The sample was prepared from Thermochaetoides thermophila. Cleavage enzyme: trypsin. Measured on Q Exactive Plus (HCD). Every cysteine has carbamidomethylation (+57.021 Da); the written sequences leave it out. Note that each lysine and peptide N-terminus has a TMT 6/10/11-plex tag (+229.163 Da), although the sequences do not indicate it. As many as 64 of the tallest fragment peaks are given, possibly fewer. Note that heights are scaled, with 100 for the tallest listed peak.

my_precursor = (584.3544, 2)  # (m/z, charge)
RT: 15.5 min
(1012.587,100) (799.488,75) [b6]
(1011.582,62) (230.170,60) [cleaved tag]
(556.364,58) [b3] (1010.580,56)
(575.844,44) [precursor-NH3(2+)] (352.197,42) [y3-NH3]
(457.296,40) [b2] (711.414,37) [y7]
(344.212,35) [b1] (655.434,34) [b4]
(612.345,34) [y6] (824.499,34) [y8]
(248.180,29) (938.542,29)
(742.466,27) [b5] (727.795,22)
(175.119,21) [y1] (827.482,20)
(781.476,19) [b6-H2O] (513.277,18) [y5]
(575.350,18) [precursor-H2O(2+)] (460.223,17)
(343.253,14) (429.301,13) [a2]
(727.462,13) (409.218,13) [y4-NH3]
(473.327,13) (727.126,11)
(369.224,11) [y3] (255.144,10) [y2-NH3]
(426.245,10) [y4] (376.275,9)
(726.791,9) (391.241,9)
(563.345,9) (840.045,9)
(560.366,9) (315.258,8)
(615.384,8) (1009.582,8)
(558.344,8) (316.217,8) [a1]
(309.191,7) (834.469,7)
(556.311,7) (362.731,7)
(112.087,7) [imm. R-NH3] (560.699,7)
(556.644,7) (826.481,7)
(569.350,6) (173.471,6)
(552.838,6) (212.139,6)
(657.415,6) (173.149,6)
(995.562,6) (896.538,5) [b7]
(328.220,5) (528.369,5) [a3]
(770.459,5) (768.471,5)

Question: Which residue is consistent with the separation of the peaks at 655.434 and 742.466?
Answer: The separation is 87.032, consistent with serine (S) at residue mass 87.032.

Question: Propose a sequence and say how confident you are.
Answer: NLVVSGPPR
Posterior probability: 0.99

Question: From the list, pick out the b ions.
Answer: b1, b2, b3, b4, b5, b6 and b7.